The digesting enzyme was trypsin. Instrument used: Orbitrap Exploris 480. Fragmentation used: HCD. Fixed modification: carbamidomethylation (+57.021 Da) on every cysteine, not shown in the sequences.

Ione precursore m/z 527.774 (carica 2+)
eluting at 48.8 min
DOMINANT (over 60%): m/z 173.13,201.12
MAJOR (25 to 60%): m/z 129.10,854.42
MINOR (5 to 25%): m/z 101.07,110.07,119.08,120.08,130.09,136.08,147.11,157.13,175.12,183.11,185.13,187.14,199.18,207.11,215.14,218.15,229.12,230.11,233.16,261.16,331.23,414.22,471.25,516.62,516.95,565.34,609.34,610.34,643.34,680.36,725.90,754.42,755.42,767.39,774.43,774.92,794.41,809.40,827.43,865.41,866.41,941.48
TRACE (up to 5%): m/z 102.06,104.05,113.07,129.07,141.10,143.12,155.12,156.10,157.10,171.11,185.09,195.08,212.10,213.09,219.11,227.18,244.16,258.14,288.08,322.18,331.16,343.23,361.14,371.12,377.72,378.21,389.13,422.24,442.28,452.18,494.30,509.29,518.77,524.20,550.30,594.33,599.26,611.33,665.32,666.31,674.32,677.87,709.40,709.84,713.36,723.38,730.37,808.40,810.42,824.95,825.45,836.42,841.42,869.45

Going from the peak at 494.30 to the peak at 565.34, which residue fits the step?
gap=71.04; residue=alanine (A); residue mass=71.04

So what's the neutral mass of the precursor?
The calculation (m/z − 1.00728) × 2 returns 1053.533 Da.

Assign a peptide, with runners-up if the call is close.
SLSSDAYLAK
Conf.: confident, 99%

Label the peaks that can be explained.
- y1-H2O, 129.10
- y1-NH3, 130.09
- imm. Y, 136.08
- y1, 147.11
- a2, 173.13
- b2-H2O, 183.11
- b2, 201.12
- y2, 218.15
- y3, 331.23
- internal SSDA, 361.14
- y4, 494.30
- prec-H2O++, 518.77
- y5, 565.34
- y6, 680.36
- y7, 767.39
- y8-H2O, 836.42
- y8, 854.42

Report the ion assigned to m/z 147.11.
The m/z 147.11 peak is y1, meaning the last residue (K), charge 1+.